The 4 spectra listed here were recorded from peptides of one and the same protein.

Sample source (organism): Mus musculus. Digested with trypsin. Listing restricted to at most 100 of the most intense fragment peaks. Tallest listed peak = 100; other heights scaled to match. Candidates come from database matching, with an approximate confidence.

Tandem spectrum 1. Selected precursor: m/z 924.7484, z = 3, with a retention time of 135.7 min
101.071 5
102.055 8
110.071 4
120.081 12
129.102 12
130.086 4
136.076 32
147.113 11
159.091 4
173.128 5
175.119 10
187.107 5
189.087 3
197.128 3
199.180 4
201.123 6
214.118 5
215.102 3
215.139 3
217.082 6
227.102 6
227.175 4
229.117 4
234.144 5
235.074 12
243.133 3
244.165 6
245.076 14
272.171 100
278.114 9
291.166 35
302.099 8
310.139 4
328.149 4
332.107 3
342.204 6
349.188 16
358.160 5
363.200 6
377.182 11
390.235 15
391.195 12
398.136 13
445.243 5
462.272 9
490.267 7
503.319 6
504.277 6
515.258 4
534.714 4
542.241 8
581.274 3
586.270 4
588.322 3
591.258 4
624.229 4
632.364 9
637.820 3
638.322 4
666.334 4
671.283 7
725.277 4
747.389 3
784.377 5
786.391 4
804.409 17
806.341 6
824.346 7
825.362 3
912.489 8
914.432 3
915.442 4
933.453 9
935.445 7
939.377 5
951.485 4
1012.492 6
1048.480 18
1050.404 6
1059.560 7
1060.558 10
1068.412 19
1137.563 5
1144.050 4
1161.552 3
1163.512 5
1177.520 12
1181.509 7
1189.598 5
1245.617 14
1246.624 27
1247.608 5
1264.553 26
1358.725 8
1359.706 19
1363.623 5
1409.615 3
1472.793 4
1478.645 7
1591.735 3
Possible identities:
  M(+15.99)SYPETVDEILDVSEDEGDELVGSK	0.99
Ions assigned: 102.055 E immonium, 129.102 y1-H2O, 130.086 y1-NH3, 136.076 Y immonium, 147.113 y1, 187.107 y4-NH3 2+, 234.144 y2, 235.074 b2, 291.166 y3, 302.099 int. DEG, 310.139 int. PET-H2O, 328.149 int. PET, 332.107 int. SED, 342.204 int. ILD, 358.160 int. DEI, 390.235 y4, 398.136 b3, 503.319 y5, 624.229 b5, 632.364 y6, 671.283 int. PETVDE, 725.277 b6, 747.389 y7, 804.409 y8, 806.341 b7-H2O, 824.346 b7, 915.442 y9-H2O, 933.453 y9, 939.377 b8, 1048.480 y10, 1050.404 b9-H2O, 1068.412 b9, 1177.520 y11, 1181.509 b10, 1264.553 y12, 1363.623 y13, 1409.615 b12, 1478.645 y14, 1591.735 y15

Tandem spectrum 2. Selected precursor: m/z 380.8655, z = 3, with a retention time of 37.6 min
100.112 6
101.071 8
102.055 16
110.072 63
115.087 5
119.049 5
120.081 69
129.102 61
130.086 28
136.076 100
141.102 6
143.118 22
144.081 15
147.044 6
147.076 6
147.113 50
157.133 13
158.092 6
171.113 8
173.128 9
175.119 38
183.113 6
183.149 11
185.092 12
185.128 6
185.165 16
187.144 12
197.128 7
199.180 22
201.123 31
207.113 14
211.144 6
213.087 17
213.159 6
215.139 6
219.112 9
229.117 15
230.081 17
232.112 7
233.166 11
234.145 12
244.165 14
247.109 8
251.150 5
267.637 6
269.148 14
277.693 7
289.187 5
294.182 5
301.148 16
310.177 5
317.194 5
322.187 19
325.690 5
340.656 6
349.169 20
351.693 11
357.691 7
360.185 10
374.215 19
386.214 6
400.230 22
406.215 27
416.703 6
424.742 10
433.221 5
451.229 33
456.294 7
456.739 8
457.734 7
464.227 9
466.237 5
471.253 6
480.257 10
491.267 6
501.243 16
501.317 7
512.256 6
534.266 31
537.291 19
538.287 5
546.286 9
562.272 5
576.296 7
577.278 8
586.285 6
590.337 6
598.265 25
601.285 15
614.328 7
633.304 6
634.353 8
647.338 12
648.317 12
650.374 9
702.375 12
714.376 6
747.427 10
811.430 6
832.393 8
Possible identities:
  VETPLHM(+15.99)AAR	0.99
Ions assigned: 102.055 E immonium, 110.072 H immonium, 158.092 y1-NH3, 175.119 y1, 201.123 a2, 229.117 b2, 269.148 y5-CH4SO 2+, 301.148 y5 2+, 317.194 y3, 325.690 y6-CH4SO 2+, 357.691 y6 2+, 374.215 y7-CH4SO 2+, 400.230 y4-CH4SO, 406.215 y7 2+, 424.742 y8-CH4SO 2+, 456.739 y8 2+, 464.227 y4, 512.256 y9-H2O 2+, 537.291 y5-CH4SO, 601.285 y5, 650.374 y6-CH4SO, 714.376 y6, 747.427 y7-CH4SO, 811.430 y7

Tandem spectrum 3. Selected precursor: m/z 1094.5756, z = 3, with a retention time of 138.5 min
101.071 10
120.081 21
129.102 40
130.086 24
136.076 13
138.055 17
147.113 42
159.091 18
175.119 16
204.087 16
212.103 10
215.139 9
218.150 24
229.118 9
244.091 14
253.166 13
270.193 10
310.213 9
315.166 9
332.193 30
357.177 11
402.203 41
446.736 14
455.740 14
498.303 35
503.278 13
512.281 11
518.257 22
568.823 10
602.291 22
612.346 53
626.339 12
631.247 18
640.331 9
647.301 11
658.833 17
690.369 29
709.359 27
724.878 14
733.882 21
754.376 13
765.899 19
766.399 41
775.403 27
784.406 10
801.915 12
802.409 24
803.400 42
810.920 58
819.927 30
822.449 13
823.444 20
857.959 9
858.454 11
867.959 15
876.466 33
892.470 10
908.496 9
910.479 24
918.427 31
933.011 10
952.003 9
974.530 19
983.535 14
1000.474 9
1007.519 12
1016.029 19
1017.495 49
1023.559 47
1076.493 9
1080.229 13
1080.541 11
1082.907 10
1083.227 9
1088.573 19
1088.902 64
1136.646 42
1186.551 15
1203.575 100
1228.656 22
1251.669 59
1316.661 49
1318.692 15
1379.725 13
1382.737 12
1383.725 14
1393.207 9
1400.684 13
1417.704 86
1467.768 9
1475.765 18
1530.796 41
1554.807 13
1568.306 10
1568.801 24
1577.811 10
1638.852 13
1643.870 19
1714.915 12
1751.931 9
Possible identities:
  IRVENPNSLLDQSTALLTLWVDREGENAK	0.99
Ions assigned: 101.071 Q immonium, 129.102 y1-H2O, 130.086 y1-NH3, 147.113 y1, 159.091 W immonium, 212.103 int. NP, 215.139 int. LT, 218.150 y2, 229.118 int. VE, 244.091 int. EN, 253.166 b2-NH3, 270.193 b2, 315.166 y3-NH3, 332.193 y3, 357.177 int. LDQ, 402.203 y7 2+, 446.736 b8-H2O 2+, 455.740 b8 2+, 498.303 b4, 503.278 b9-H2O 2+, 512.281 b9 2+, 518.257 y5, 568.823 b10 2+, 602.291 y10 2+, 612.346 b5, 626.339 b11 2+, 640.331 int. PNSLLD, 647.301 y6, 658.833 y11 2+, 690.369 b12 2+, 709.359 y12 2+, 724.878 b13-H2O 2+, 733.882 b13 2+, 765.899 y13 2+, 775.403 b14-H2O 2+, 784.406 b14 2+, 803.400 y7, 810.920 b15-H2O 2+, 819.927 b15 2+, 822.449 y14 2+, 823.444 b7, 857.959 y15 2+, 858.454 y15 2+ isotope, 867.959 b16-NH3 2+, 876.466 b16 2+, 892.470 b8-H2O, 910.479 b8, 918.427 y8, 933.011 b17 2+, 952.003 y17 2+, 974.530 b18-H2O 2+, 983.535 b18 2+, 1000.474 y9-NH3, 1007.519 y18-NH3 2+, 1016.029 y18 2+, 1017.495 y9, 1023.559 b9, 1088.573 p-H2O 3+, 1088.902 p-NH3 3+, 1136.646 b10, 1186.551 y10-NH3, 1203.575 y10, 1251.669 b11, 1316.661 y11, 1379.725 b12, 1382.737 b24 2+, 1400.684 y12-NH3, 1417.704 y12, 1475.765 b26 2+, 1530.796 y13, 1568.306 b28 2+, 1568.801 b28 2+ isotope, 1638.852 b15, 1643.870 y14, 1714.915 y15, 1751.931 b16

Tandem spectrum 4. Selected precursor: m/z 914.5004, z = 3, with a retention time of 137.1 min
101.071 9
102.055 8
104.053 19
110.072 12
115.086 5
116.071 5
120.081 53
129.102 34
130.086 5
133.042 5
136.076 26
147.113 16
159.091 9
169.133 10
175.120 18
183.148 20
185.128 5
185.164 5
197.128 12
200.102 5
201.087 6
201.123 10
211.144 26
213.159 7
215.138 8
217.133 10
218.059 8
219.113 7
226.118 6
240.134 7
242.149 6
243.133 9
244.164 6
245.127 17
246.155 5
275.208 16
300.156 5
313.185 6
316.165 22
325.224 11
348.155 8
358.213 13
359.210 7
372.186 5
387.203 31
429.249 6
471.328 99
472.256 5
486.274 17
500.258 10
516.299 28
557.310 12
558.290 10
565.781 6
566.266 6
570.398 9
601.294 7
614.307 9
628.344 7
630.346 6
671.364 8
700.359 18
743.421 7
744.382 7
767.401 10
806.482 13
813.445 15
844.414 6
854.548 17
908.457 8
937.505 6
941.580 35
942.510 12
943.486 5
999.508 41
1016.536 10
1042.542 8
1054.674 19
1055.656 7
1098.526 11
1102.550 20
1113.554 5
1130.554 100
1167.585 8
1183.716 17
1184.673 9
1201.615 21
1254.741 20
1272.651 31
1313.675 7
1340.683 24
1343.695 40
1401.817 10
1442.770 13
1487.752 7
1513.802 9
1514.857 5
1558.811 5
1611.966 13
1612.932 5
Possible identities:
  SRDIEVLEGMPLFAELSGNLVPVKK	0.99
Ions assigned: 102.055 E immonium, 104.053 M immonium, 120.081 F immonium, 129.102 y1-H2O, 130.086 y1-NH3, 147.113 y1, 169.133 int. VP-CO, 183.148 int. PL-CO, 185.164 int. VL-CO, 197.128 int. VP, 201.087 int. AE, 201.123 int. LS, 211.144 int. PL, 213.159 int. VL, 215.138 int. IE-CO, 219.113 int. FA, 243.133 int. IE, 275.208 y2, 300.156 int. LEG, 325.224 int. PVK, 348.155 int. FAE, 358.213 int. PLF, 372.186 int. LSGN, 429.249 int. PLFA, 471.328 y4, 472.256 b4, 500.258 b9 2+, 558.290 int. PLFAE, 565.781 b10 2+, 570.398 y5, 601.294 b5, 614.307 b11 2+, 700.359 b6, 744.382 b13 2+, 806.482 y15 2+, 813.445 b7, 844.414 b15 2+, 854.548 y8, 941.580 y9, 999.508 b9, 1054.674 y10, 1102.550 a10, 1130.554 b10, 1183.716 y11, 1254.741 y12, 1340.683 b12, 1401.817 y13, 1487.752 b13, 1558.811 b14, 1611.966 y15

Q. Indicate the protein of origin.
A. Ankyrin-1 (Ank1, Q02357).